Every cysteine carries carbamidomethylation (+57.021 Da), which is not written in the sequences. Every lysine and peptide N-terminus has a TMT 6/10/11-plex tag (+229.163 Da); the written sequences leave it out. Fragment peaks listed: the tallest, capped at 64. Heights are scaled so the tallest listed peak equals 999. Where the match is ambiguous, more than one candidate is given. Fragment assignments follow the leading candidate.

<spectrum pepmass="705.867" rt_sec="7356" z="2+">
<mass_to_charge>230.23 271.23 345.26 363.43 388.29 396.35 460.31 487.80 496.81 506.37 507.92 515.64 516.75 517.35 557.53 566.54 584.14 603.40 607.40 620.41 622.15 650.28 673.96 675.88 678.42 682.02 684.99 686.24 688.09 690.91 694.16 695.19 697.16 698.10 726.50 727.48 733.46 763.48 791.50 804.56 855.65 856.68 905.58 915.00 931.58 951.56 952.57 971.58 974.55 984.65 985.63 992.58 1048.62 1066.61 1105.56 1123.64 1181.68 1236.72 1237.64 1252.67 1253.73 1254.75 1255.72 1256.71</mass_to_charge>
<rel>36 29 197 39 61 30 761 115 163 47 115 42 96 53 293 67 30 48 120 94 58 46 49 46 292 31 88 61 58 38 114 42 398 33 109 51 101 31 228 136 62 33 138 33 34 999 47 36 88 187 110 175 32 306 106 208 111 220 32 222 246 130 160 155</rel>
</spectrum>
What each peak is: y4 (506.37) | y5 (620.41) | y6 (733.46) | y7 (804.56) | y8 (951.56) | y9 (1066.61) | b1 (345.26) | b2 (460.31) | b3 (607.40) | b4 (678.42) | b5 (791.50) | b6 (905.58) | b7 (992.58) | b8 (1123.64) | b9 (1236.72) | y2-NH3 (271.23) | y5-NH3 (603.40) | y9-H2O (1048.62) | b7-H2O (974.55) | b8-H2O (1105.56) | a5 (763.48) | precursor-H2O²⁺ (697.16) | y8+i (952.57) | b9+i (1237.64)
Match: DDFALNSMLR, 99%
PTMs: only the fixed ones
Calculated mass: 1409.7176 Da
Matched intensity: 58%
Backbone bonds with an ion: 9 of 9
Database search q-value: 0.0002
Residues whose order the peaks leave open: none

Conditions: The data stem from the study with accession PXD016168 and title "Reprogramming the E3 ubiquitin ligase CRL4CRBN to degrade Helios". The origin of the sample is Homo sapiens. Conditions of this sample: run type: fraction series; strain: Jurkat; material: cells; health: T-cell acute lymphoblastic leukemia cell line; time: 4 hours; tmt channels: vehicle (DMSO) x3, ALV1 1 µM, ALV2 1 µM; fraction: 18. Digestion of the proteins employed trypsin. Tandem mass spectra were obtained on Orbitrap Fusion Lumos by means of CID fragmentation. Fragment m/z values are accurate only to about 0.5.